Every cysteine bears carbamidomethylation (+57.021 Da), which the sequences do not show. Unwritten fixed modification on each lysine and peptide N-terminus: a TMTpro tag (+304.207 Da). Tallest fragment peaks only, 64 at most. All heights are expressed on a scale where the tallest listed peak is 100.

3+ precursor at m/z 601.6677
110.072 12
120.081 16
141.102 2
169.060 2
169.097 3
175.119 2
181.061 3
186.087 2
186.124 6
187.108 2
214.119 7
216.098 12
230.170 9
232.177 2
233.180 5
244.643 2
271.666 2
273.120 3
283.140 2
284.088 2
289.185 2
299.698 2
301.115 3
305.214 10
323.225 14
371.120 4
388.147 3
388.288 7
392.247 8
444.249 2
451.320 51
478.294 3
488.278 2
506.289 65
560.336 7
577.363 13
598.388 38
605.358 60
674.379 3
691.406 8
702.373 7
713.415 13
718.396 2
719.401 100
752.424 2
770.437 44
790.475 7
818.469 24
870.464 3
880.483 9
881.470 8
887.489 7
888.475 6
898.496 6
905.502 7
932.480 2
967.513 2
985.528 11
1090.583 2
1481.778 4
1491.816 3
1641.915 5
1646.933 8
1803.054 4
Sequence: SNVNVSQGDFK
Confidence: 99%
Formula: C66[13C]14H129N17[15N]4O25
Calculated monoisotopic mass: 1801.9820 Da
Mass error: -0.4 ppm
Matched intensity: 83%
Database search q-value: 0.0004
Taxon: Python bivittatus
Observed mass: 1801.981 Da
Residues the ladder does not order: none
Peaks accounted for: {"120.08": "imm. F", "169.10": "internal-VS-H2O", "186.09": "internal-QG", "186.12": "internal-NV-CO", "187.11": "internal-VS", "214.12": "internal-NV", "216.10": "internal-SQ", "273.12": "internal-SQG", "299.70": "y2++", "301.12": "internal-QGD", "305.21": "intact tag", "388.15": "internal-SQGD", "392.25": "b1", "451.32": "y1", "478.29": "a2", "488.28": "b2-H2O", "506.29": "b2", "577.36": "a3", "598.39": "y2", "605.36": "b3", "691.41": "a4", "702.37": "b4-NH3", "713.42": "y3", "719.40": "b4", "752.42": "y4-H2O", "770.44": "y4", "790.48": "a5", "818.47": "b5", "880.48": "y5-H2O", "881.47": "y5-NH3", "887.49": "b6-H2O", "888.48": "b6-NH3", "898.50": "y5", "905.50": "b6", "967.51": "y6-H2O", "985.53": "y6", "1090.58": "b8"}

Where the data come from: Source organism: Python bivittatus. Experimental condition: material: heart ventricle tissue; mixed: pooled feeding timepoints (TMT multiplex). Cleavage enzyme: trypsin. Spectrometer: Q Exactive HF-X. Where isotope peaks gave a fragment's charge, it was converted to its singly charged m/z.